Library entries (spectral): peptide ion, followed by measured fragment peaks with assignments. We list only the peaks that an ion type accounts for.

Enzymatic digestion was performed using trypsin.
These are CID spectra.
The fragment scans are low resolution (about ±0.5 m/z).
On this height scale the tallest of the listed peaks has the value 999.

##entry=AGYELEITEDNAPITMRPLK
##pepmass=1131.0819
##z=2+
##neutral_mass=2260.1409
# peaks
357.43	61 y3
513.37	141 y4
745.60	173 y6
858.76	84 y7
859.47	58 b8-H2O
937.62	55 y8-H2O
955.61	853 y8
985.52	61 y17 2+
1026.74	144 y9
1103.61	54 b10-H2O
1238.61	87 y11-NH3
1255.76	355 y11
1256.84	80 y11 iso1
1306.63	138 b12
1366.77	74 y12-H2O
1384.78	220 y12
1403.87	74 b13
1467.71	72 y13-H2O
1468.63	55 y13-H2O iso1
1485.76	999 y13
1580.92	52 y14-H2O
1598.87	424 y14
1727.93	103 y15
$$$$
Match confidence: almost certain